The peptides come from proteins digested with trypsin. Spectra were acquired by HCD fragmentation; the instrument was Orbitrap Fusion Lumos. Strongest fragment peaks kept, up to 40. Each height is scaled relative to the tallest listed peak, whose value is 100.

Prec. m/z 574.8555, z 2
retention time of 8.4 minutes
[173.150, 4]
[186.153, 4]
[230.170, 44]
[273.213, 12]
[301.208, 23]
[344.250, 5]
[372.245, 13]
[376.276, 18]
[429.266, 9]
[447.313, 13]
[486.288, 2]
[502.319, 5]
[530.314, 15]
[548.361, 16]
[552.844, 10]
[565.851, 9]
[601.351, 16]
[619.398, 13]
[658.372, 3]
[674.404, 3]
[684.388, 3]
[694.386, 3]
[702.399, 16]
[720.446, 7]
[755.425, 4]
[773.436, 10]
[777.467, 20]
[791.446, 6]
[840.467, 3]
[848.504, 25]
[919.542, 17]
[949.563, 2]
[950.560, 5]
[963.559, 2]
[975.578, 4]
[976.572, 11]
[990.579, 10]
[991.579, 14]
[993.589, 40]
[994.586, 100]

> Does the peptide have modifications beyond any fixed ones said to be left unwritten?
Yes. To be listed: a TMT 6/10/11-plex tag on the N-terminus and a TMT 6/10/11-plex tag on K8.

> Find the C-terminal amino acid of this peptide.
It is lysine (K).

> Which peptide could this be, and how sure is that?
[+229.1629]-AAGTATAK[+229.1629] (99%)

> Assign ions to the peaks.
230.170: intact tag | 273.213: a_1 | 301.208: b_1 | 344.250: a_2 | 372.245: b_2 | 376.276: y_1 | 429.266: b_3 | 447.313: y_2 | 502.319: a_4 | 530.314: b_4 | 548.361: y_3 | 565.851: prec-H2O 2+ | 601.351: b_5 | 619.398: y_4 | 674.404: a_6 | 684.388: b_6-H2O | 702.399: b_6 | 720.446: y_5 | 755.425: b_7-H2O | 773.436: b_7 | 777.467: y_6 | 848.504: y_7

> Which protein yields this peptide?
Histone H1.4 (H1-4, P43274), residues 141 to 148.